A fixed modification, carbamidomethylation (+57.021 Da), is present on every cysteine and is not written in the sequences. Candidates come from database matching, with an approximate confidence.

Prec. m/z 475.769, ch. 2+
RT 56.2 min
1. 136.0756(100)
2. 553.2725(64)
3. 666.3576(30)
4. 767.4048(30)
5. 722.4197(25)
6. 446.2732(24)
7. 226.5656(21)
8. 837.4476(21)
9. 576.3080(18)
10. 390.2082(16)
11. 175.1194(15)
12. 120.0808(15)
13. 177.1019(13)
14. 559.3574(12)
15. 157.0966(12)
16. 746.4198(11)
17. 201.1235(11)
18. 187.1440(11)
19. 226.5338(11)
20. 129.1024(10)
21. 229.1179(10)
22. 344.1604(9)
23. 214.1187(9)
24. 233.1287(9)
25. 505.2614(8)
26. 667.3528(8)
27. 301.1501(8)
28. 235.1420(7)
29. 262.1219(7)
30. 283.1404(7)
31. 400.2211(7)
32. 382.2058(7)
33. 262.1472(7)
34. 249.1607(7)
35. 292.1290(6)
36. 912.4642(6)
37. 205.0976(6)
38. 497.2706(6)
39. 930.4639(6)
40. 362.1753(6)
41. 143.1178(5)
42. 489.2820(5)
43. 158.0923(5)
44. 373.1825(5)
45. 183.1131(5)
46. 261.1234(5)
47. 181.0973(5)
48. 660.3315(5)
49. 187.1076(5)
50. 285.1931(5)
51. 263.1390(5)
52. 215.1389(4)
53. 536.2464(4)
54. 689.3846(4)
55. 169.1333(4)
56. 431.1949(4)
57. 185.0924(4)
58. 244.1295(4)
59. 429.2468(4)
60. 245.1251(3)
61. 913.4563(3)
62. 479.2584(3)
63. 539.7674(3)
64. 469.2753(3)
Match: IDYIGTLR
Certainty: 98%
Neutral mass: 949.523 Da
Fragment ions: 136.0756: immonium Y | 158.0923: y1-NH3 | 175.1194: y1 | 201.1235: a2 | 229.1179: b2 | 429.2468: y4-NH3 | 446.2732: y4 | 505.2614: b4 | 559.3574: y5 | 722.4197: y6 | 837.4476: y7

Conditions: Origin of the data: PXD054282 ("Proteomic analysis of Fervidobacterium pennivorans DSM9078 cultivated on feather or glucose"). This one is from Fervidobacterium pennivorans DSM 9078. Sample conditions: strain: DSM 9078; genome: CP003260. The protein sample was treated with trypsin for digestion. Recorded on Orbitrap Exploris 480.